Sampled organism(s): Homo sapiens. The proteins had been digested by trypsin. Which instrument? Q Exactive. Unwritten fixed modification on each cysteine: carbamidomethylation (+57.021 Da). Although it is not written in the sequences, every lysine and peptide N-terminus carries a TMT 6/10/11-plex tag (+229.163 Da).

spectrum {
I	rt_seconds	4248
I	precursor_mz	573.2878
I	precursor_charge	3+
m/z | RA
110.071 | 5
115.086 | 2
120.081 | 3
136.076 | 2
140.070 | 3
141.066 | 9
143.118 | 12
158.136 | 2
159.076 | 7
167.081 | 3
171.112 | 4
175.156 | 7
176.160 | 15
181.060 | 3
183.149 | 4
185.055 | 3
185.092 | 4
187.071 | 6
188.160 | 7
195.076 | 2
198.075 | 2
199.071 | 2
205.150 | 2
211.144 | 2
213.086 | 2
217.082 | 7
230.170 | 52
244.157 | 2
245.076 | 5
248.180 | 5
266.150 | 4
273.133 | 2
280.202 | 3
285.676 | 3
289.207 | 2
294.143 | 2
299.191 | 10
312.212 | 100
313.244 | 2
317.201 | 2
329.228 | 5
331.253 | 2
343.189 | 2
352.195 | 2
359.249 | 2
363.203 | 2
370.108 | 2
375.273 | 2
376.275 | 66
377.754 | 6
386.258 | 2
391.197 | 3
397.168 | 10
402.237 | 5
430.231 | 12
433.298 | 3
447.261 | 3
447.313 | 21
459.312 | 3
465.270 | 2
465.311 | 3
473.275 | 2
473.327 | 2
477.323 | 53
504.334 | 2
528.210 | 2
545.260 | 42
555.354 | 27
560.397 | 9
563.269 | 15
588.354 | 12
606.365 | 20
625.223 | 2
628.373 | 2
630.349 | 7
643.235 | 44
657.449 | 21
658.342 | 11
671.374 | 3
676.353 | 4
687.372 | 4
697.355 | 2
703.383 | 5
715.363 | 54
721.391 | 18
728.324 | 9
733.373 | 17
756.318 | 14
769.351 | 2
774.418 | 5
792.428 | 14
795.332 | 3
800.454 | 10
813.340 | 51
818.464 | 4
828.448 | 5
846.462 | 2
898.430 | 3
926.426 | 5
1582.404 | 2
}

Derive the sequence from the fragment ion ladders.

The precursor is at m/z 573.2878, its charge is 3+, and its neutral mass is 1716.842 Da.

y ions in order from the C-terminus, measured from water plus a proton (19.018):
y1 376.275: +357.257 = K(+229.16)
y2 477.323: +101.048 = T
y3 606.365: +129.042 = E
y4 721.391: +115.026 = D
y5 792.428: +71.037 = A
Step from the last y ion to MH+: 925.42 = a gap, not read here

b ladder (N-terminus first), start = proton (1.007):
b1 397.168: +396.161 = S(+79.97) with the terminal +229.16
b2 528.210: +131.042 = M
b3 643.235: +115.025 = D
b4 756.318: +113.083 = L/I
b5 813.340: +57.022 = G
b6 926.426: +113.086 = L/I

It matches S(ph)MDLGIADETK, which is 1716.841 Da by calculation. These steps cannot tell L from I.

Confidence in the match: 99%
Interpreted peaks: y1 = 376.28, y2 = 477.32, y3 = 606.37, y4 = 721.39, y5 = 792.43, b1 = 397.17, b2 = 528.21, b3 = 643.24, b4 = 756.32, b5 = 813.34, b6 = 926.43, y1-NH3 = 359.25, y2-H2O = 459.31, y3-H2O = 588.35, y4-H2O = 703.38, y4-H2O 2+ = 352.20, y5-H2O = 774.42, b2-H3PO4 = 430.23, b3-H3PO4 = 545.26, b3-H2O = 625.22, b4-H3PO4 = 658.34, b5-H3PO4 = 715.36, b5-H2O = 795.33, b6-H3PO4 = 828.45, a4 = 728.32, a6 = 898.43, internal-LG-CO = 143.12, internal-AD-CO = 159.08, internal-LG = 171.11, internal-AD = 187.07, internal-DE-CO = 217.08, internal-DE = 245.08, intact tag = 230.17